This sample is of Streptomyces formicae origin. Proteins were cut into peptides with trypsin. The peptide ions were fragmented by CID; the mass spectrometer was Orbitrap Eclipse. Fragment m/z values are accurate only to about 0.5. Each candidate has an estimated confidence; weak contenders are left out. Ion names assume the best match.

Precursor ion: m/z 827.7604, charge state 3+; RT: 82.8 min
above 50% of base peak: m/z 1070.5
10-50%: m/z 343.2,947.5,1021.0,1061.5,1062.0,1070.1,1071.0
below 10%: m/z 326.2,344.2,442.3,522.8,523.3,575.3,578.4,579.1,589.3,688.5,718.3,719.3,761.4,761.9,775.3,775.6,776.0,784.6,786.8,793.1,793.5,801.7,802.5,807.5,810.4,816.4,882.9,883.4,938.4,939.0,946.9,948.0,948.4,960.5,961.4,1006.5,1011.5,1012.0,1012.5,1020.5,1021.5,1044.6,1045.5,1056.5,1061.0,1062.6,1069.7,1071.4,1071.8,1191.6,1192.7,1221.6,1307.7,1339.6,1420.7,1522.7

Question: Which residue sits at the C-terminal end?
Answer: Arginine, i.e. R.

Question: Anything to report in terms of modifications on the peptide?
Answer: Yes. What should be reported: a TMTpro tag on the N-terminus.

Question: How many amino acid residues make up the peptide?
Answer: Residue count: 20.

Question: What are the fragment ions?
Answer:
  343.2 y3 +PAR
  442.3 y4 +V
  589.3 y5 +F
  960.5 y9
  1061.5 y10 +T
  719.3 y13++ +FDN
  575.3 b3 +(tmtpro)-NGV
  688.5 b4 +L
  1044.6 b7 +LNE
  1191.6 b8 +F
  761.4 b11++ +DNT
  947.5 b15++
  1021.0 b16++ +F
  1070.5 b17++ +V
  961.4 y9 13C
  1045.5 b7 13C

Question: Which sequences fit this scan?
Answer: (tmtpro)-NGVLLNEFDNTGGQEFVPAR - 0.99